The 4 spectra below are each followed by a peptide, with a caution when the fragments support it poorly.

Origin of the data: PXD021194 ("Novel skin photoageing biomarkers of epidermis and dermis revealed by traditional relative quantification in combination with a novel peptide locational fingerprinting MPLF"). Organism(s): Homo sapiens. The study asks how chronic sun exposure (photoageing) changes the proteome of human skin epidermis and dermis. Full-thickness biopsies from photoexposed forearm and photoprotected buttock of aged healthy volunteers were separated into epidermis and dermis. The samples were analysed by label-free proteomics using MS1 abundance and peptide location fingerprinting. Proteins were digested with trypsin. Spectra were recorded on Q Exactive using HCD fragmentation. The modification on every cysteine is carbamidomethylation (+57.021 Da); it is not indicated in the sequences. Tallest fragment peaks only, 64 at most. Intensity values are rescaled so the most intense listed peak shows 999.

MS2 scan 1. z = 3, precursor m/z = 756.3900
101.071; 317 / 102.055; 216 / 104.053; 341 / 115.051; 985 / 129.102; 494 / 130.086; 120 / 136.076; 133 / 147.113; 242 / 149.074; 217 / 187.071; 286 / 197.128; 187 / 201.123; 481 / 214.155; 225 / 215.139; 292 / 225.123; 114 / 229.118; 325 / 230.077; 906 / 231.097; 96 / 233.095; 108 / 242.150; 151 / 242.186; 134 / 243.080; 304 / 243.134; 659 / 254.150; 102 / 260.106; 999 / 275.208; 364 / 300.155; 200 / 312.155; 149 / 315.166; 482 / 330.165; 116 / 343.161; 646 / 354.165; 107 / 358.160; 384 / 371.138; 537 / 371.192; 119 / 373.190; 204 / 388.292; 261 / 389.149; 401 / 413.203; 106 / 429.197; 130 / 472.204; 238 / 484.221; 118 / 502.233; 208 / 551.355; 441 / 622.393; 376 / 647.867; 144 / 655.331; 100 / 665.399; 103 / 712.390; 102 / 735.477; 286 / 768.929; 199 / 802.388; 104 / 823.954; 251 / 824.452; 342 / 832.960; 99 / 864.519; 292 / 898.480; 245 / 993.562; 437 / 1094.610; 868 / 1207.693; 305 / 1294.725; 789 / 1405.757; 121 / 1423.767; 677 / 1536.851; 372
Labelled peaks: 147.113 = y1 +K, 275.208 = y2 +K, 388.292 = y3 +L, 551.355 = y4 +Y, 622.393 = y5 +A, 735.477 = y6 +L, 864.519 = y7 +E, 993.562 = y8 +E, 1094.610 = y9 +T, 1207.693 = y10 +L, 1294.725 = y11 +S, 647.867 = y11++, 1423.767 = y12 +E, 712.390 = y12++, 1536.851 = y13 +I, 768.929 = y13++, 832.960 = y14++ +Q, 898.480 = y15++ +M, 115.051 = b1 +[+43.0058]-A, 230.077 = b2 +D, 343.161 = b3 +L, 472.204 = b4 +E, 129.102 = y1-H2O, 130.086 = y1-NH3, 1405.757 = y12-H2O, 823.954 = y14-H2O++, 824.452 = y14-NH3++, 315.166 = a3, 197.128 = int. LT-H2O, 201.123 = int. SL, 214.155 = int. QI-CO, 215.139 = int. LT, 225.123 = int. LE-H2O, 229.118 = int. DL, 231.097 = int. TE, 242.150 = int. QI, 242.186 = int. LK, 243.134 = int. LE, 260.106 = int. MQ, 312.155 = int. IES-H2O, 330.165 = int. IES, 358.160 = int. DLE, 371.138 = int. EMQ-H2O, 371.192 = int. QIE, 373.190 = int. MQI, 389.149 = int. EMQ, 502.233 = int. LEMQ, 101.071 = imm(Q), 102.055 = imm(E), 104.053 = imm(M), 136.076 = imm(Y)
Peptide call: [+43.0058]-ADLEMQIESLTEELAYLKK (favoured, 80%); else other (outside chance, 20%)
Measured neutral mass: 2266.148 Da

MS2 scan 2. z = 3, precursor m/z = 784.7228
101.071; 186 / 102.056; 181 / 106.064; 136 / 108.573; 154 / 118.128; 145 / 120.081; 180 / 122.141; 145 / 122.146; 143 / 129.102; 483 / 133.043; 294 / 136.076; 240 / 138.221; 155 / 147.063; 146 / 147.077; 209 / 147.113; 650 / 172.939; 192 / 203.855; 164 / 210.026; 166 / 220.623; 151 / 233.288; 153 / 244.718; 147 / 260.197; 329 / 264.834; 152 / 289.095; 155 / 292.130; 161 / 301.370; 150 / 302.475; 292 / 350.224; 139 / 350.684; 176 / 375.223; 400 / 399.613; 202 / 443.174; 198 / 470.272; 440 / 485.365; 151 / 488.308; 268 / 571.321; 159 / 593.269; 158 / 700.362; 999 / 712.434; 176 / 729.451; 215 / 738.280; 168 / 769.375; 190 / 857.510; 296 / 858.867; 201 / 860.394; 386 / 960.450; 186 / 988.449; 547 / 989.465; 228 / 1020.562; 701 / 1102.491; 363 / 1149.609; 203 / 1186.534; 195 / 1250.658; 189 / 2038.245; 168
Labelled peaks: 147.113 = y1 +K, 260.197 = y2 +I, 375.223 = y3 +D, 488.308 = y4 +L, 729.451 = y6 +QL, 857.510 = y7 +Q, 1020.562 = y8 +Y, 1149.609 = y9 +E, 1250.658 = y10 +T, 470.272 = b4, 571.321 = b5 +T, 700.362 = b6 +E, 350.684 = b6++, 860.394 = b7 +C, 988.449 = b8 +Q, 1102.491 = b9 +N, 989.465 = b16++, 129.102 = y1-H2O, 593.269 = b10-H2O++, 289.095 = int. CQ, 292.130 = int. YQ, 101.071 = imm(Q), 102.056 = imm(E), 133.043 = imm(C(cam)), 136.076 = imm(Y)
Peptide call: IRAETECQNTEYQQLLDIK (secure, 99%)
Measured neutral mass: 2351.147 Da
Termini: one end was not made by the enzyme

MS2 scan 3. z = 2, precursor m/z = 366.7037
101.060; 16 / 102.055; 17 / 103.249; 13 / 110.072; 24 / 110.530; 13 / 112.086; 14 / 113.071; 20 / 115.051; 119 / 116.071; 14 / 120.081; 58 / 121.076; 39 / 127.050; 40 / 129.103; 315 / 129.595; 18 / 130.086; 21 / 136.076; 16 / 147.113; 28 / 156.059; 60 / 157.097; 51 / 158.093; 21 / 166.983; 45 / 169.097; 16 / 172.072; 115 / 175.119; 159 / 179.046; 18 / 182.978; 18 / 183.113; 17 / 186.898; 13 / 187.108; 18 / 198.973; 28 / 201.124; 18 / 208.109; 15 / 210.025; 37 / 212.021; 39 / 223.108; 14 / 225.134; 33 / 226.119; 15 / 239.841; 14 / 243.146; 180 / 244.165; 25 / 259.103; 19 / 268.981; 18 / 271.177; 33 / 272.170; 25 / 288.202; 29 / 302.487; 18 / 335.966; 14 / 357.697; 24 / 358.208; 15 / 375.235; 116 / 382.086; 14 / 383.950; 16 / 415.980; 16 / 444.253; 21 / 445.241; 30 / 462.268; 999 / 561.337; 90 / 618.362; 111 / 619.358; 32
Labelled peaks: 175.119 = y1 +R, 288.202 = y2 +L, 375.235 = y3 +S, 462.268 = y4 +S, 561.337 = y5 +V, 618.362 = y6 +G, 115.051 = b2 +GG, 172.072 = b3 +G, 158.093 = y1-NH3, 271.177 = y2-NH3, 358.208 = y3-NH3, 444.253 = y4-H2O, 445.241 = y4-NH3, 272.170 = y5-H2O++, 357.697 = prec-H2O++, 129.103 = int. GV-CO, 157.097 = int. GV, 169.097 = int. VS-H2O, 183.113 = int. SL-H2O, 187.108 = int. VS, 201.124 = int. SL, 112.086 = imm(R-NH3)
Peptide call: GGGVSSLR (secure, 99%)
Measured neutral mass: 731.393 Da
Termini: one end was not made by the enzyme

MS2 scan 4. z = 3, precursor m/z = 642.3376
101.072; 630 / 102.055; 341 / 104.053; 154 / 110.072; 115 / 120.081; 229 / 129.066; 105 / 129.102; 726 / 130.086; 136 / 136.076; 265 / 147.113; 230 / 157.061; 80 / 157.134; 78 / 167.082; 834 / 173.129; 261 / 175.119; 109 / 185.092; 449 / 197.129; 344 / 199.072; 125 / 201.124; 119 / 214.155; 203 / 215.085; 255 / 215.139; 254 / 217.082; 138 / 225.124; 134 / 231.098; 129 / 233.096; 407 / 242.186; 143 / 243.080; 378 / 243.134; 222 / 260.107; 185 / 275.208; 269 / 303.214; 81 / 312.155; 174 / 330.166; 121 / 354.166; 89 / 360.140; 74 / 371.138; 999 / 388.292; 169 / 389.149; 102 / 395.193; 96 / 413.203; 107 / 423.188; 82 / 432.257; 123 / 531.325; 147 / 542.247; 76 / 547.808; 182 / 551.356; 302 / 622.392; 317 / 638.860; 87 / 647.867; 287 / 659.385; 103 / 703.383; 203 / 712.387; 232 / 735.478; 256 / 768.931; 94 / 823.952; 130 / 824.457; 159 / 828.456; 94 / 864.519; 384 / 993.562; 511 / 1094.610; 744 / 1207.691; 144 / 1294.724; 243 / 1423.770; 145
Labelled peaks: 147.113 = y1 +K, 275.208 = y2 +K, 388.292 = y3 +L, 551.356 = y4 +Y, 622.392 = y5 +A, 735.478 = y6 +L, 864.519 = y7 +E, 993.562 = y8 +E, 1094.610 = y9 +T, 547.808 = y9++, 1207.691 = y10 +L, 1294.724 = y11 +S, 647.867 = y11++, 1423.770 = y12 +E, 712.387 = y12++, 768.931 = y13++ +I, 389.149 = b3 +EMQ, 129.102 = y1-H2O, 130.086 = y1-NH3, 638.860 = y11-H2O++, 703.383 = y12-H2O++, 823.952 = y14-H2O++, 243.080 = b2-H2O, 371.138 = b3-H2O, 102.055 = a1, 233.096 = a2, 173.129 = int. SL-CO, 197.129 = int. LT-H2O, 199.072 = int. ES-H2O, 201.124 = int. SL, 215.139 = int. LT, 217.082 = int. ES, 225.124 = int. IE-H2O, 231.098 = int. TE, 242.186 = int. LK, 243.134 = int. IE, 260.107 = int. MQ, 312.155 = int. IES-H2O, 330.166 = int. IES, 360.140 = int. TEE, 101.072 = imm(Q), 104.053 = imm(M), 136.076 = imm(Y), 824.457 = y14-H2O++ isotope
Peptide call: EMQIESLTEELAYLKK (secure, 99%)
Measured neutral mass: 1923.991 Da
Termini: one end was not made by the enzyme